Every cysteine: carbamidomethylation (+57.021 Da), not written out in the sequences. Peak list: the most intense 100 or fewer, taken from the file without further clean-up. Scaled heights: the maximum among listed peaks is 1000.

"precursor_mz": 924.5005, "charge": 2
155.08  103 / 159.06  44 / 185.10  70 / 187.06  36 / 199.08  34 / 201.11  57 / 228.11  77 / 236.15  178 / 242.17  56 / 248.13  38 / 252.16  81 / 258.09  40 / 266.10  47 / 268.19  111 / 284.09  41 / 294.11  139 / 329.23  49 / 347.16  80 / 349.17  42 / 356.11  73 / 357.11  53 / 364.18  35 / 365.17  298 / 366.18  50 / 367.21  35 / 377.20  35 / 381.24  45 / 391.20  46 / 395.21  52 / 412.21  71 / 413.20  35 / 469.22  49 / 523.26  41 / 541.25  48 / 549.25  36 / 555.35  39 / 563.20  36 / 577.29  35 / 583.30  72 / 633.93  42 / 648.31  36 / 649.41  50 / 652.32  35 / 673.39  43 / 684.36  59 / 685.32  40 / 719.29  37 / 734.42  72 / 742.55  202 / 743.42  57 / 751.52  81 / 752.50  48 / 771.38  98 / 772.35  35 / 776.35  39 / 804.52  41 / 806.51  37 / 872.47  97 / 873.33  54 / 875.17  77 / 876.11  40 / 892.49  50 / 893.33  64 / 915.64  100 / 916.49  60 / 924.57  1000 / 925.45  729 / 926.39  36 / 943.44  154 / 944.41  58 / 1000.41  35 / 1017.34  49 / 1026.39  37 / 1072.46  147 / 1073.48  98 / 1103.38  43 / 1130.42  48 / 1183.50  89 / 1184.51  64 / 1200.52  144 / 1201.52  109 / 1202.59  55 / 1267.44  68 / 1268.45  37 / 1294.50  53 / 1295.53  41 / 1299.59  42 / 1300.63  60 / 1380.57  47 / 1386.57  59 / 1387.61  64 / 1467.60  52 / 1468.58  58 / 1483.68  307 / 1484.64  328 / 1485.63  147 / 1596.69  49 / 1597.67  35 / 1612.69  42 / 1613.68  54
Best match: VK(+8)EPSVQEATSTSDILK(+8) - very strong
Modifications: a heavy SILAC label on K2 and a heavy SILAC label on K17 | Formula: C66[13C]12H134N16[15N]4O30 | Theoretical neutral mass: 1846.9859 Da | Mass error: +0.3 ppm | Explained intensity: 41% | Backbone bonds with an ion: 14 of 16 | Protein: Serine/arginine repetitive matrix protein 1 (SRRM1, Q8IYB3) | Species: Homo sapiens
Fragment assignments: 155.08 is y1, 236.15 is b2, 268.19 is y2, 347.16 is b3-H2O, 364.18 is y3-NH3, 365.17 is b3, 366.18 is b3 isotope, 381.24 is y3, 549.25 is b5, 583.30 is y5, 648.31 is b6, 684.36 is y6, 742.55 is y14^2, 771.38 is y7, 772.35 is y7 isotope, 776.35 is b7, 872.47 is y8, 873.33 is y8 isotope, 915.64 is precursor-H2O^2, 943.44 is y9, 944.41 is y9 isotope, 1072.46 is y10, 1073.48 is y10 isotope, 1183.50 is y11-NH3, 1184.51 is y11-NH3 isotope, 1200.52 is y11, 1201.52 is y11 isotope, 1299.59 is y12, 1386.57 is y13, 1387.61 is y13 isotope, 1467.60 is b14, 1468.58 is b14 isotope, 1483.68 is y14, 1484.64 is y14 isotope, 1612.69 is y15

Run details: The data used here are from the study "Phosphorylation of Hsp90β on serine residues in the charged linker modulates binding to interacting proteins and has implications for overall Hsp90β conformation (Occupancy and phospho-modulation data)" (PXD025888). The sample was obtained from Homo sapiens. Instrument for these spectra: Orbitrap Fusion. Fragment tolerance: 0.5 m/z.